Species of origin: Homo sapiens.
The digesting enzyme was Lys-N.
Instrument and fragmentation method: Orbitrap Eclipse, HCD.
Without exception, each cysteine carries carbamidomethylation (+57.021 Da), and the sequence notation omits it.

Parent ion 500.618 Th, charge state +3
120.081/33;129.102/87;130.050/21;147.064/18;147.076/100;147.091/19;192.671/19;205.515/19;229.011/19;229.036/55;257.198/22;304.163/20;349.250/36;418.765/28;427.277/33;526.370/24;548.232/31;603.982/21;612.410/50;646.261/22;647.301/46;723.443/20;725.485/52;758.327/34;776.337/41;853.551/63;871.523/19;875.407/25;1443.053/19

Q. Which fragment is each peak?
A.
  304.163 y2 +RE
  548.232 y4 +ED
  647.301 y5 +V
  776.337 y6 +E
  875.407 y7 +V
  257.198 b2 +KK
  129.102 b2²⁺
  526.370 b5 +GVI
  853.551 b8 +VVE
  427.277 b8²⁺
  130.050 y1-H2O
  758.327 y6-H2O
  418.765 b8-NH3²⁺

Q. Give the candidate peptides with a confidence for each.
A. KKGVIVVEVEDRE
Certainty: 99%

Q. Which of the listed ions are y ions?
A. y2, y4, y5, y6 and y7.

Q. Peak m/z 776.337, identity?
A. The signal at m/z 776.337 corresponds to y6, namely the last 6 residues (EVEDRE), charge 1+.